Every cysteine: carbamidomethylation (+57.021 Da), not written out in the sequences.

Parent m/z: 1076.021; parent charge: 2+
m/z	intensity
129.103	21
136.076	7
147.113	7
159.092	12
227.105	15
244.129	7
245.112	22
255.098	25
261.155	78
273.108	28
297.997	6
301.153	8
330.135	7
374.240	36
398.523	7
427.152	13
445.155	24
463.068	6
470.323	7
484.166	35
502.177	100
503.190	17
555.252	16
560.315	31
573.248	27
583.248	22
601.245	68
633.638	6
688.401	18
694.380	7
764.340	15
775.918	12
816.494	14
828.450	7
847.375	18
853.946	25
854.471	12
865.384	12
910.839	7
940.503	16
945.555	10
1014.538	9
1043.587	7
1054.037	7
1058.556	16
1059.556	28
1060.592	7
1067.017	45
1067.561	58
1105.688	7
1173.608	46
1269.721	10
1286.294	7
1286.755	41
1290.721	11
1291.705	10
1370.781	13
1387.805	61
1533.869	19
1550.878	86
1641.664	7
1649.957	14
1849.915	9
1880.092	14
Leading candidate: [Acetyl]-TEGDGVYTLNNEKQWINK (prob. 0.99)
Modifications: acetylation on the N-terminus
Molecular formula: C94H143N25O33
Calculated mass: 2150.0280 Da
Explained intensity: 51%
Backbone bonds with an ion: 11 of 17
Organism: Homo sapiens
Precursor neutral mass: 2150.027 Da
Residues the ladder does not order: T1-E2, Y7-L9, N11-Q14
Peak annotations: 129.103 = y1-H2O, 136.076 = imm. Y, 147.113 = y1, 159.092 = imm. W, 244.129 = y2-NH3, 245.112 = a2, 255.098 = b2-H2O, 261.155 = y2, 273.108 = b2, 330.135 = b3, 374.240 = y3, 427.152 = b4-H2O, 445.155 = b4, 484.166 = b5-H2O, 502.177 = b5, 560.315 = y4, 573.248 = a6, 601.245 = b6, 853.946 = y14²⁺, 1059.556 = y8, 1067.017 = precursor-H2O²⁺, 1173.608 = y9

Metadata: The sample is from Homo sapiens. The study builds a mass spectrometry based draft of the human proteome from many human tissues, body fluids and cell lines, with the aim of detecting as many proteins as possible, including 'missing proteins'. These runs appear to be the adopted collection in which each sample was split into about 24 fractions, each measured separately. Enzymatic digestion was performed using trypsin. Frag. method: HCD.